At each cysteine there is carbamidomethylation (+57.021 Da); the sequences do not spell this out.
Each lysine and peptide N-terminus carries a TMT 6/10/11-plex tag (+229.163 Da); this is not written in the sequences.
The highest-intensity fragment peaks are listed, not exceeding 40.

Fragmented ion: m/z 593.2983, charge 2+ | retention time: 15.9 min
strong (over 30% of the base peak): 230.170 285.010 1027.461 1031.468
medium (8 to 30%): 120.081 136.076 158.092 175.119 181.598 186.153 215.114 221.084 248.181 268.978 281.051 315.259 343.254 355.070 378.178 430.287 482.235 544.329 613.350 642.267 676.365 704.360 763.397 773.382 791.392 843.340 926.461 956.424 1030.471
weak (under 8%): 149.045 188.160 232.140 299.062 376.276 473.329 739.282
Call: LSNCSYGR
How sure: 99%
Runners-up: none close
PTMs: only the fixed ones
Molecular formula: C46[13C]4H81N14[15N]O16S
Monoisotopic mass: 1184.5811 Da
Mass error: +0.8 ppm
Protein match: Proline-rich coiled-coil 2B (Prrc2b, D3ZZ51)
Position in protein: 1229-1236
Species: Rattus norvegicus
Residues whose order the peaks leave open: none
Annotation: 230.170 (intact tag), 843.340 (y7), 175.119 (y1), 136.076 (imm Y), 791.392 (b5), 544.329 (b3), 343.254 (b1), 676.365 (a4), 704.360 (b4), 158.092 (y1-17), 315.259 (a1), 430.287 (b2), 215.114 (y2-17), 763.397 (a5), 378.178 (y3-17), 642.267 (y5), 773.382 (b5-18), 482.235 (y4), 739.282 (y6-17), 232.140 (y2)

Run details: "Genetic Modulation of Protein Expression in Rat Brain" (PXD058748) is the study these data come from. In terms of species, the sample is from Rattus norvegicus. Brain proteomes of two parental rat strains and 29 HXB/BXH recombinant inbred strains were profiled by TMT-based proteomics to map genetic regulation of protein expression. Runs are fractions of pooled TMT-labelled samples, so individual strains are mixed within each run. Whole brain lysed in urea, Lys-C and trypsin digestion, 11-plex or 16-plex TMT labelling, offline basic reversed-phase fractionation, acidic LC-MS/MS on Orbitrap Fusion. Recorded for this sample: material: whole brain. Proteins were subjected to digestion with trypsin. Recorded with HCD fragmentation (instrument: Orbitrap Fusion).